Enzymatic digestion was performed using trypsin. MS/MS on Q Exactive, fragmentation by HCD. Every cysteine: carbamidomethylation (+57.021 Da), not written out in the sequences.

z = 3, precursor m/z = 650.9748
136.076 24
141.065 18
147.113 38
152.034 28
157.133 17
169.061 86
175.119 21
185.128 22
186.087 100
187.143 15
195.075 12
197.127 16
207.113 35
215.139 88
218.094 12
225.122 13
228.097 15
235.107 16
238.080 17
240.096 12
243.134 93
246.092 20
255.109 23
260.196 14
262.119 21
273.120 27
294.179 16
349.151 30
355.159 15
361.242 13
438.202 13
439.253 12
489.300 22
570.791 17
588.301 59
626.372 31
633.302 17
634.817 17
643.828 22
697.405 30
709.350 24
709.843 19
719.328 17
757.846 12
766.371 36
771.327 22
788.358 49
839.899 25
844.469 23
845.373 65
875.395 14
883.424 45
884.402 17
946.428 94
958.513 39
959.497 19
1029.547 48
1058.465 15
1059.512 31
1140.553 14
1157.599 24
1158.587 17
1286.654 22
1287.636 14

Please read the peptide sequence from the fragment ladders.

The precursor ion at m/z 650.9748 carries charge 3+, so its neutral mass is 1949.903 Da.

y ions read from the C-terminal end; the starting point is water plus a proton (19.018):
y1 147.113: +128.095 = K
y2 260.196: +113.083 = L/I
y3 361.242: +101.046 = T
y4 489.300: +128.058 = Q
y5 626.372: +137.072 = H
y6 697.405: +71.033 = A
y7 844.469: +147.064 = F
y8 958.513: +114.044 = N
y9 1029.547: +71.034 = A
y10 1157.599: +128.052 = Q
y11 1286.654: +129.055 = E
Last y ion to MH+: 664.26 = a gap that this step does not resolve

b ladder, read from the N-terminal end, beginning with a proton (1.007):
b2 186.087: +185.080 = a gap (could be A + N, or G + Q, in either order)
b3 273.120: +87.033 = S

The complement of y 1286.654 lies 392.14 from b 273.120: a gap that this step does not resolve

So far the sequence reads (185.080 Da)S(392.14 Da)EQANFAHQTLK, with masses in place of the unread parts. Any L could be I.

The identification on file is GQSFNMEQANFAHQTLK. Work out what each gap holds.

GQ accounts for the 185.080 gap (calc. 185.080).
FNM accounts for the 392.14 gap (calc. 392.152).
Total: 1949.905 Da calculated, 1949.903 Da from the precursor.

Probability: 99%
Annotation: 147.113 (y1) | 169.061 (b2-NH3) | 186.087 (b2) | 187.143 (TL-CO internal) | 197.127 (TL-H2O internal) | 207.113 (SF-CO internal) | 215.139 (TL internal) | 218.094 (NM-CO internal) | 235.107 (SF internal) | 246.092 (NM internal) | 255.109 (b3-H2O) | 260.196 (y2) | 262.119 (FN internal) | 273.120 (b3) | 349.151 (SFN internal) | 361.242 (y3) | 489.300 (y4) | 570.791 (y10-NH3++) | 626.372 (y5) | 634.817 (y11-H2O++) | 643.828 (y11++) | 697.405 (y6) | 709.350 (y12++) | 757.846 (y13-NH3++) | 766.371 (y13++) | 839.899 (y14++) | 844.469 (y7) | 883.424 (y15++) | 958.513 (y8) | 1029.547 (y9) | 1157.599 (y10) | 1286.654 (y11)